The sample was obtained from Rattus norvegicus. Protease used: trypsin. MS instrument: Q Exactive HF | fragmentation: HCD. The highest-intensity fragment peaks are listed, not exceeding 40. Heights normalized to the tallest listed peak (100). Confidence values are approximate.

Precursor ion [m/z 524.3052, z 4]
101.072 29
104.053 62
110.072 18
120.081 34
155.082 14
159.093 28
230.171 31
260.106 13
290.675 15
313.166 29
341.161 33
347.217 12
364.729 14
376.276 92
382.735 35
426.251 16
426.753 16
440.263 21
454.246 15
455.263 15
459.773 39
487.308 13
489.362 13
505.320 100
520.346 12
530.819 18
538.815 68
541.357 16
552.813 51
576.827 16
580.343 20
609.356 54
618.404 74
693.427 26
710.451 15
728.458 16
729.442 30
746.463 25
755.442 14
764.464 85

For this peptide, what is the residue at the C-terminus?
K (lysine).

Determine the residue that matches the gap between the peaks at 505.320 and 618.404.
The step is 113.084; leucine or isoleucine (L/I) has residue mass 113.084 and matches it.

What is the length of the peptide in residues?
Length: 14 residues.

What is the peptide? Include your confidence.
[TMT6plex]-NVHLAPGWLMQLEK[TMT6plex] 99%

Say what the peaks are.
101.072 is imm Q, 104.053 is imm M, 110.072 is imm H, 155.082 is PG internal, 159.093 is imm W, 230.171 is cleaved tag, 260.106 is MQ internal, 290.675 is b3++, 341.161 is PGW internal, 347.217 is b4++, 364.729 is y4-H2O++, 376.276 is y1+, 382.735 is b5++, 454.246 is PGWL internal, 459.773 is b7++, 487.308 is y2-H2O+, 505.320 is y2+, 552.813 is b8++, 580.343 is b3+, 609.356 is b9++, 618.404 is y3+, 693.427 is b4+, 728.458 is y4-H2O+, 729.442 is y4-NH3+, 746.463 is y4+, 764.464 is b5+

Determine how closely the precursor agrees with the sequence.
m/z calculated: 524.3038. Resulting error: +2.6 ppm.